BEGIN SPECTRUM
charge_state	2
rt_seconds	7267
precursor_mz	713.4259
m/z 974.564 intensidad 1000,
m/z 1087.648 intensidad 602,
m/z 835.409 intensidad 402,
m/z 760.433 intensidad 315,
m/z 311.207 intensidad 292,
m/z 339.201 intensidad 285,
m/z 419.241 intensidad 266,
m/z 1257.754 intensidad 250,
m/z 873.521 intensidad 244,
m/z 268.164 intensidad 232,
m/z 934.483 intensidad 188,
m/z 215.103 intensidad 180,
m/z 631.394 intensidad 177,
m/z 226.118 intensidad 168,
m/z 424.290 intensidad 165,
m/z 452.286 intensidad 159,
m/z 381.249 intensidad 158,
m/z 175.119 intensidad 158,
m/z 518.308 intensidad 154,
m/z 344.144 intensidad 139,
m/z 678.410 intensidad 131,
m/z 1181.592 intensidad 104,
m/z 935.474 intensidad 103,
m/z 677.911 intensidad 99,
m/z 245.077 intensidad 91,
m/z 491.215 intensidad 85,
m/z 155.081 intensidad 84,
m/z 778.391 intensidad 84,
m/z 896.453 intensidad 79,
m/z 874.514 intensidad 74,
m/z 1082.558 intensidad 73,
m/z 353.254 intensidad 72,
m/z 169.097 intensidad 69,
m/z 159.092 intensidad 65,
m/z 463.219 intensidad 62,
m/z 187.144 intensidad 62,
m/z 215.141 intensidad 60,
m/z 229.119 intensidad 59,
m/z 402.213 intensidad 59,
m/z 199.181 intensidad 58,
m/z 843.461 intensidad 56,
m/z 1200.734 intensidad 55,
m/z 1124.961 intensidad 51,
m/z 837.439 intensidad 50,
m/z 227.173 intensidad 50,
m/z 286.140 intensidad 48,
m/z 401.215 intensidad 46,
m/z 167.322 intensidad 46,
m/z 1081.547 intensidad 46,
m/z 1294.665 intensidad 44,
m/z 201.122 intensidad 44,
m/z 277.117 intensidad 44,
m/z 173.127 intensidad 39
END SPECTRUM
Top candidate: APGLITLEIVPFR
Chance of being right: 99%
PTMs: none; Elemental formula: C68H112N16O17; Theoretical neutral mass: 1424.8391 Da; Precursor mass error: -1.3 ppm; Bonds covered: 11 of 12; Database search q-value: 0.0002; Precursor neutral mass: 1424.837 Da; Peptide ends: one end was not made by the enzyme; Order not shown by the fragments: P11-F12
Peak identities: 175.119: y1, 419.241: y3, 518.308: y4, 631.394: y5, 760.433: y6, 873.521: y7, 974.564: y8, 1087.648: y9, 1200.734: y10, 1257.754: y11, 677.911: y12^2, 169.097: b2, 226.118: b3, 339.201: b4, 452.286: b5, 402.213: y3-NH3, 311.207: a4, 424.290: a5, 155.081: int PG, 187.144: int IT-CO, 199.181: int LI-CO, 215.141: int IT, 227.173: int LI, 268.164: int PGL, 381.249: int PGLI, 678.410: y12^2 isotope

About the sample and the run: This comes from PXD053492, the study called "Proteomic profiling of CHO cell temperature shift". Source species: Cricetulus griseus. The sample: strain: CHO-K1 (monoclonal antibody producing); material: cells; medium: SFM-II; treatment: temperature shift to 31 °C. The protease used was trypsin. The instrument was Orbitrap Eclipse, and the fragmentation method was HCD.